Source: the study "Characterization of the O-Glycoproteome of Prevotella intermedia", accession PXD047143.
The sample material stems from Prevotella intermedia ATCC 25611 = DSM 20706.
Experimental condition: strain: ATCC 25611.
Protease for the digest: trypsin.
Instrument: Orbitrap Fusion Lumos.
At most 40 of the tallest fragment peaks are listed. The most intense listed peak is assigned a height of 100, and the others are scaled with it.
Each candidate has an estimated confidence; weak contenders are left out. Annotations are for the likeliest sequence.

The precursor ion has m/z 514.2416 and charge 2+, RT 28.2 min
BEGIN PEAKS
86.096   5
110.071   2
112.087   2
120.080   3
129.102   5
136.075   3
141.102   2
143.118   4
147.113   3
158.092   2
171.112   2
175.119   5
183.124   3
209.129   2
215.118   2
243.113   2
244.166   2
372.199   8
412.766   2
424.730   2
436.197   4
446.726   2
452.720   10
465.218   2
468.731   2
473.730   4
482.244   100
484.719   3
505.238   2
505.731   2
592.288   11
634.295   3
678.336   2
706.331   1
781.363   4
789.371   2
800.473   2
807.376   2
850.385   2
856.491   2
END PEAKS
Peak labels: p-CH4SO^2 482.24 | b(4) 592.29 | y(3)-CH4SO 372.20 | y(1) 175.12 | y(3) 436.20 | y(6)-CH4SO 781.36 | y(5)-CH4SO 634.30 | b(1) 183.12 | immonium F 120.08 | immonium R-NH3 112.09 | p-H2O^2 505.24 | a(5) 678.34 | b(6)-CH4SO 789.37 | y(1)-NH3 158.09 | p-NH3^2 505.73 | b(5) 706.33
First choice: [+26.0157]-RFFDNM[+15.9949]R
Chance of being right: 35%
Next best: another sequence or form (65%)